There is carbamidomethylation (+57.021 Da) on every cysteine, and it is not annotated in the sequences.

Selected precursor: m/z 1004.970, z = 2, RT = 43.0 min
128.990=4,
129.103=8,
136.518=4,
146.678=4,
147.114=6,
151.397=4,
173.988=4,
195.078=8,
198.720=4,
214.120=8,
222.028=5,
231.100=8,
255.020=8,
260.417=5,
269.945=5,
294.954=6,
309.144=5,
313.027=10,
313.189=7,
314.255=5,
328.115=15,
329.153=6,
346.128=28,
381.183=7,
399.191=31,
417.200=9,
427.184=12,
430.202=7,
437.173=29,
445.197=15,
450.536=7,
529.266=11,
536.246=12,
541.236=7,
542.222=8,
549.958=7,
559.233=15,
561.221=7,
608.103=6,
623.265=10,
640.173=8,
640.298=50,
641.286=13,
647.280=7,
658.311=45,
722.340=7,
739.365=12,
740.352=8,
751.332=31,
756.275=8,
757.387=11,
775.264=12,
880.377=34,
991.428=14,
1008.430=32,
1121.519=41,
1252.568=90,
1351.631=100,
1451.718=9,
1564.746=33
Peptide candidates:
* ETDVNVVMLQESQ[+0.9840]VCEK | 0.99
Mods: deamidation on Q13
Formula: C82H137N21O33S2
Share of listed intensity explained: 72%
Backbone bonds with an ion: 11 of 16
Organism: Homo sapiens
Observed mass: 2007.925 Da
Peak assignments:
y1-H2O: 129.10
y1: 147.11
internal VN: 214.12
b2: 231.10
internal VNV: 313.19
b3-H2O: 328.12
b3: 346.13
a4: 417.20
b4-H2O: 427.18
b4: 445.20
b5-H2O: 541.24
b5-NH3: 542.22
b5: 559.23
b6-H2O: 640.30
b6-NH3: 641.29
y5-NH3: 647.28
b6: 658.31
b7-H2O: 739.37
b7-NH3: 740.35
y6: 751.33
b7: 757.39
y7: 880.38
y8-NH3: 991.43
y8: 1008.43
y9: 1121.52
y10: 1252.57
y11: 1351.63
y13: 1564.75

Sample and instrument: The sample was obtained from Homo sapiens. Which fragmentation method? HCD.